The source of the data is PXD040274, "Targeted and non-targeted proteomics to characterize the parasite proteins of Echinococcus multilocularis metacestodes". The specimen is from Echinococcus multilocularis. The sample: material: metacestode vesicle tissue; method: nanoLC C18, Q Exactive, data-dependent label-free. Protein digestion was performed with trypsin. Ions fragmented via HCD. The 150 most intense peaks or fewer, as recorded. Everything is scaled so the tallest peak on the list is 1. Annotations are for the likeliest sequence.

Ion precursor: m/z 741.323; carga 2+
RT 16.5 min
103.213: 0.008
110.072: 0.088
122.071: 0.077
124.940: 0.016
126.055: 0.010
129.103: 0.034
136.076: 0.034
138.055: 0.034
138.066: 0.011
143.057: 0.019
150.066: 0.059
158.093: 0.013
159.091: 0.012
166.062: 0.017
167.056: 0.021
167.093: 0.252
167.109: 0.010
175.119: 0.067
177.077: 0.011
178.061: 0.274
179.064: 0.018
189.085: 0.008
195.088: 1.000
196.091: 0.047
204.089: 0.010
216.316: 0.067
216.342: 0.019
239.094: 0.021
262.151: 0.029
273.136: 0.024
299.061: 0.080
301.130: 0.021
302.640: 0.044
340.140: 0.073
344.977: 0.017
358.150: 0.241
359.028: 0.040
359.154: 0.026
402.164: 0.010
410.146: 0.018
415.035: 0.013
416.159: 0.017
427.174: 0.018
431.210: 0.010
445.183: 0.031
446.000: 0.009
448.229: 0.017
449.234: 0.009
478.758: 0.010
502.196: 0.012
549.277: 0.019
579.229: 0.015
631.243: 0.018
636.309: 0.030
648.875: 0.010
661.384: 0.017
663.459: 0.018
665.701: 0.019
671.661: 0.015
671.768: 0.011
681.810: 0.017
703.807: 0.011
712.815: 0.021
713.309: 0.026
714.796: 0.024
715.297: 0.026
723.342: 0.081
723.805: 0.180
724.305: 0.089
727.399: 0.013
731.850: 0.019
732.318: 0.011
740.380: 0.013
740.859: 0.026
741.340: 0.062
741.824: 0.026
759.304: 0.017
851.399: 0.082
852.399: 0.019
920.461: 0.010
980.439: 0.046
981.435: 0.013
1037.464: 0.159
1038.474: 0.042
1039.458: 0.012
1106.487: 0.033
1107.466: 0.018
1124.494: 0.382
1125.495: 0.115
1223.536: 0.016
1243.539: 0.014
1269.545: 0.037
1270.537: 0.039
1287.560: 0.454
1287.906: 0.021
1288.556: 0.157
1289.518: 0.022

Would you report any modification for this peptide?
No modification to report.

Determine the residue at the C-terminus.
Arginine, i.e. R.

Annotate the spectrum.
m/z 110.072: Imm-H
m/z 136.076: Imm-Y
m/z 158.093: y1-17
m/z 159.091: Imm-W
m/z 167.093: a2
m/z 175.119: y1
m/z 177.077: b2-18
m/z 189.085: int ST
m/z 195.088: b2
m/z 196.091: b2 13C
m/z 262.151: y2
m/z 273.136: int HY-28
m/z 301.130: int HY
m/z 340.140: b3-18
m/z 358.150: b3
m/z 359.154: b3 13C
m/z 402.164: int SGEQ
m/z 427.174: b4-18
m/z 445.183: b4
m/z 448.229: y3
m/z 449.234: y3 13C
m/z 549.277: y4
m/z 631.243: b6
m/z 636.309: y5
m/z 703.807: y12-18^2
m/z 712.815: y12^2
m/z 723.342: y6
m/z 732.318: precursor-18^2
m/z 759.304: b7
m/z 851.399: y7
m/z 852.399: y7 13C
m/z 980.439: y8
m/z 981.435: y8 13C
m/z 1037.464: y9
m/z 1038.474: y9 13C
m/z 1106.487: y10-18
m/z 1107.466: y10-17
m/z 1124.494: y10
m/z 1125.495: y10 13C
m/z 1269.545: y11-18
m/z 1270.537: y11-17
m/z 1287.560: y11
m/z 1288.556: y11 13C
m/z 1289.518: b12-18

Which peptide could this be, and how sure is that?
GHYSGEQSSTWSR (0.99)

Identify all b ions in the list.
b2, b3, b4, b6 and b7.

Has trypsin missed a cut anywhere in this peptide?
Count: 0.

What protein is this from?
Expressed conserved protein (EmuJ_000573000, A0A068Y567), residues 3203 to 3215.

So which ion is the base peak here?
m/z 195.088 corresponds to b2, i.e. the first 2 residues (GH), charge 1+.